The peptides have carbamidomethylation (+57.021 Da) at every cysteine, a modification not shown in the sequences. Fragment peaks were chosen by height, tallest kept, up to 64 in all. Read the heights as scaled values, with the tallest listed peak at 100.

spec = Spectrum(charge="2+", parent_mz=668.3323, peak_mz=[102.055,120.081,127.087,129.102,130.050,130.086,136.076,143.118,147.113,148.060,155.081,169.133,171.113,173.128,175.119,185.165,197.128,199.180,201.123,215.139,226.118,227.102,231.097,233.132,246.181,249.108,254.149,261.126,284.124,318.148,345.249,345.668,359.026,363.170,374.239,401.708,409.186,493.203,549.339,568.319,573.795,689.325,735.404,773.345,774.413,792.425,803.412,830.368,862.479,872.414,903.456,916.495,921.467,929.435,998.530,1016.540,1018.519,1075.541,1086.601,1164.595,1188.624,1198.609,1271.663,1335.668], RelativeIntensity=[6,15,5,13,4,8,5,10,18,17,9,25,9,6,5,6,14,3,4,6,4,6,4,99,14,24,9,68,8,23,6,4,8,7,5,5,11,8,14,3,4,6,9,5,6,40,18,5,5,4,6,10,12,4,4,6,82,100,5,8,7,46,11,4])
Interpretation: M(+15.99)LGPEGGEGFVVK (confidence 0.99)
Modifications: oxidation on M1
Formula: C59H94N14O19S
Calculated monoisotopic mass: 1334.6540 Da
Precursor mass error: -3.0 ppm
Explained intensity: 67%
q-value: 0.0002
From protein: Heterogeneous nuclear ribonucleoprotein F (HNRNPF, P52597)
Protein's organism: Homo sapiens
Fragment matches: 1075.54 y11, 233.13 a2, 1018.52 y10, 261.13 b2, 792.43 y8, 318.15 b3, 147.11 y1, 120.08 imm(F), 549.34 y5, 197.13 b2-CH4SO, 246.18 y2, 129.10 y1-H2O, 921.47 y9, 143.12 internal-LG-CO, 735.40 y7, 254.15 b3-CH4SO, 155.08 internal-GP, 171.11 internal-LG, 284.12 internal-GPE, 130.09 y1-NH3, 1188.62 y12, 903.46 y9-H2O, 345.25 y3, 227.10 internal-PE, 774.41 y8-H2O, 102.06 imm(E), 127.09 internal-GP-CO, 1335.67 prec

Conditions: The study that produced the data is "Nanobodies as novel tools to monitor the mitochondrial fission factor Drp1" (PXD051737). The sample originates from Homo sapiens. Recorded for this sample: strain: U2OS; material: cell lysate pull-down (bound fraction); extract: nanotrap immunoprecipitation. The protein sample was treated with trypsin for digestion. Instrument: Q Exactive HF. Where isotope peaks gave a fragment's charge, it was converted to its singly charged m/z.